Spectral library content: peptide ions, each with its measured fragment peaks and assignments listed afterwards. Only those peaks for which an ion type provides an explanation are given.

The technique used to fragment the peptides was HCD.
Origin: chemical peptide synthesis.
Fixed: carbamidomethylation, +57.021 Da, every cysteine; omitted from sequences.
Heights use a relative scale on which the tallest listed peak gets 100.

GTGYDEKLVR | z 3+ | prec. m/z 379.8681
131.082	17	a2+
136.076	5	imm(Y)
141.066	3	b2-H2O+
159.077	11	b2+
175.119	6	y1+
193.097	14	int GY-CO
198.087	2	b3-H2O+
221.092	5	int GY
245.077	2	int DE
249.673	1	y4-NH3++
258.187	2	y4++
274.187	7	y2+
279.098	1	int YD
313.703	22	y5-H2O++
322.708	12	y5++
336.119	5	int GYD
360.861	5	y9+++
371.215	1	y6-H2O++
373.865	14	prec-H2O+++
387.271	16	y3+
437.167	2	int TGYD
461.753	14	y7++
465.161	1	int GYDE
476.178	7	b5-H2O+
481.259	3	y8-H2O++
490.264	100	y8++
515.367	8	y4+
531.783	1	y9-H2O++
540.788	2	y9++
644.409	6	y5+
741.426	1	y6-H2O+
759.436	12	y6+
P(correct): 0.99